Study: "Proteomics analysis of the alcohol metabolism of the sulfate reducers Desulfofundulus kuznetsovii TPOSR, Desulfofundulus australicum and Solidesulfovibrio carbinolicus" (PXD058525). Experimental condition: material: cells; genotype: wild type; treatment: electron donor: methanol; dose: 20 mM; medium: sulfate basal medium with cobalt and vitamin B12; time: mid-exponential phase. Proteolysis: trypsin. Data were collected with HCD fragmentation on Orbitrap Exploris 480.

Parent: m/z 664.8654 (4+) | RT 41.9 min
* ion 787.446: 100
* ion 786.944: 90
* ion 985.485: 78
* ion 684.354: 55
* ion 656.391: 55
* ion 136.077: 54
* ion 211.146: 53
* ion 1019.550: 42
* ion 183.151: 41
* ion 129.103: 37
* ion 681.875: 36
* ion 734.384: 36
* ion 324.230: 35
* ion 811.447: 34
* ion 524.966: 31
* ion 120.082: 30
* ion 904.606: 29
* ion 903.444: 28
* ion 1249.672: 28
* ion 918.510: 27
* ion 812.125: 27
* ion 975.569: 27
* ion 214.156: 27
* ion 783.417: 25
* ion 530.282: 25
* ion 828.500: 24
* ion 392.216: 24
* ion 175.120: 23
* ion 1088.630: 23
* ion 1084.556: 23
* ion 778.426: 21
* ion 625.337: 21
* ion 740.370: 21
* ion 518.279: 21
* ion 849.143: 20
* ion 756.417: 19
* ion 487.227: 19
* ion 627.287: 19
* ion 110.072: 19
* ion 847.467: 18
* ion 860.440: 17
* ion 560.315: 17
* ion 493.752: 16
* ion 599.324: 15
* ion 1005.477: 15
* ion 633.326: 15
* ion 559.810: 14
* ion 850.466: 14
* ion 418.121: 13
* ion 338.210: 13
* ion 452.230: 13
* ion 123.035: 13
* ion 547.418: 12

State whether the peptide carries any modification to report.
No.

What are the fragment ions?
y1 +R (175.120), y5 (633.326), y6 +T (734.384), y7 +L (847.467), y8 +A (918.510), y9 +T (1019.550), y10++ +V (559.810), y11 +M (1249.672), y11++ (625.337), y12++ +I (681.875), y14++ +PI (786.944), y14+++ (524.966), b4 (530.282), b6 +PG (684.354), b7 +V (783.417), b7++ (392.216), b9 +SD (985.485), b10 +V (1084.556), y14-NH3++ (778.426), int PI-CO (183.151), int PI (211.146), int PII (324.230), y10++ 13C (560.315), y14++ 13C (787.446)

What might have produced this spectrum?
1. IREMPGVSDVPIIMVTALTSKQDR	0.99

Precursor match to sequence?
The calculated m/z equals 664.8595; accordingly, the error equals +8.9 ppm.

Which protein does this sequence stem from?
Two-component system response regulator (C3Y92_15415, A0A4P6HS41, Solidesulfovibrio carbinolicus), residues 69 to 92.

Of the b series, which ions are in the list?
b4, b6, b7, b9 and b10.

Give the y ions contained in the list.
y1, y5, y6, y7, y8, y9, y10, y11, y12 and y14.